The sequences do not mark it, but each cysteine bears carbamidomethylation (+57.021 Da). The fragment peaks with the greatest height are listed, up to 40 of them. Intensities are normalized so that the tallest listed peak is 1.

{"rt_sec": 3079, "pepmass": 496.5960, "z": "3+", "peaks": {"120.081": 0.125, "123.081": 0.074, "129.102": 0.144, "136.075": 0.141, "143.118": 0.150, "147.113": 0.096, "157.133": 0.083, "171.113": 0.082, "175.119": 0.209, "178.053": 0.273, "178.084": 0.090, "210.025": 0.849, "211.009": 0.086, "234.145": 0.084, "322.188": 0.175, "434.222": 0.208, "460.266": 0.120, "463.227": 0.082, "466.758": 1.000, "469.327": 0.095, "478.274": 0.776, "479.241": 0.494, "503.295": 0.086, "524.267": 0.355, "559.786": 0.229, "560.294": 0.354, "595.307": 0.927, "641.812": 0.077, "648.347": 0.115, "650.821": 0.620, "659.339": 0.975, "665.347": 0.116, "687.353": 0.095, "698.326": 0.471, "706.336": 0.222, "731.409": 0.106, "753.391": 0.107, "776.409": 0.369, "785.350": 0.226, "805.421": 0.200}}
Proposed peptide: AVQAADAGRAW[Dioxidation]LAR - 85%
Chemical formula: C63H102N22O20
Theoretical neutral mass: 1486.7641 Da
Error: +1.4 ppm
Explained intensity: 42%
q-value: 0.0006
Measured neutral mass: 1486.766 Da
What each peak is:
143.12: a2
171.11: b2
175.12: y1
466.76: y8(2+)
524.27: y9(2+)
559.79: y10(2+)
595.31: y11(2+)
648.35: y5
650.82: y12-NH3(2+)
659.34: y12(2+)

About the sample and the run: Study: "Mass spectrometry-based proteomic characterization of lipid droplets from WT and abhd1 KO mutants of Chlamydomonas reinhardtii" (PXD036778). The sample is from Chlamydomonas reinhardtii. Lipid droplets isolated by sucrose gradient flotation from French-press lysed N-starved cells, detergent and salt washed, trypsin digested, nanoLC-MS/MS on Q Exactive HF, label-free. Experimental condition: material: isolated lipid droplets; treatment: nitrogen starvation; genotype: abhd1-2 knockout. Enzymatic digestion was performed using trypsin. Instrument = Q Exactive HF.